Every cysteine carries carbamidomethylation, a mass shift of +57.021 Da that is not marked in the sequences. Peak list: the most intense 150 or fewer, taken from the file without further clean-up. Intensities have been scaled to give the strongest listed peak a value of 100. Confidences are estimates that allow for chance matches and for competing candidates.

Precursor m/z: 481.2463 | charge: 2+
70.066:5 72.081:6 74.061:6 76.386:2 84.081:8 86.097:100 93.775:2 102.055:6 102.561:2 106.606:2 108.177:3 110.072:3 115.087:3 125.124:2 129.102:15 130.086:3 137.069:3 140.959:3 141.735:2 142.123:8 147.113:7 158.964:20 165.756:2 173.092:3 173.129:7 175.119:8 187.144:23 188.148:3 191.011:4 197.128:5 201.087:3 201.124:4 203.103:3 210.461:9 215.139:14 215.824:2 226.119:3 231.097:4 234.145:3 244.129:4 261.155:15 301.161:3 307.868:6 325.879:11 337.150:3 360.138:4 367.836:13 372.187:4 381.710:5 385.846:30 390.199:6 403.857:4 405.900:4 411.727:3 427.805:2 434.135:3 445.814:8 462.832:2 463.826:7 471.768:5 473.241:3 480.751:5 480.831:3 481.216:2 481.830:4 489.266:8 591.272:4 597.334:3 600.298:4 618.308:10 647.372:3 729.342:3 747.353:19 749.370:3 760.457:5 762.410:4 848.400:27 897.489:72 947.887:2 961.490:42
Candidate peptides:
1. ITEEVENK [0.99]
Mods: none
Theoretical neutral mass: 960.4764 Da
Mass error: +1.7 ppm
Explained intensity: 44%
Backbone bonds with an ion: 7 of 7
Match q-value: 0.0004
Protein match: Putative anaerobic ribonucleoside-triphosphate reductase (NVIE_020280, A0A060HM85)
Species: Nitrososphaera viennensis
Precursor neutral mass: 960.478 Da
Stretches of unproven order: none
Annotated peaks: 72.081 imm(V), 74.061 imm(T), 84.081 imm(K-NH3), 86.097 imm(L/I), 102.055 imm(E), 129.102 y1-H2O, 130.086 y1-NH3, 147.113 y1, 187.144 a2, 188.148 a2 isotope, 197.128 b2-H2O, 215.139 b2, 244.129 y2-NH3, 261.155 y2, 360.138 internal-TEE, 372.187 y3-H2O, 390.199 y3, 489.266 y4, 600.298 y5-H2O, 618.308 y5, 729.342 y6-H2O, 747.353 y6, 848.400 y7

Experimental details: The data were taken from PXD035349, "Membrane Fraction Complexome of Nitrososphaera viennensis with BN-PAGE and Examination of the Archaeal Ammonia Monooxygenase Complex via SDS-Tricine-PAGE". The material is from Nitrososphaera viennensis EN76. Conditions of this sample: strain: EN76; material: membrane fraction; medium: freshwater medium with ammonium chloride and pyruvate; setting: continuous bioreactor culture; extract: n-dodecyl-beta-D-maltoside solubilised membrane proteins, gel bands. Proteins were digested with trypsin. Spectrometer: Q Exactive HF. Charge deconvolution was applied to those fragments whose charge was readable.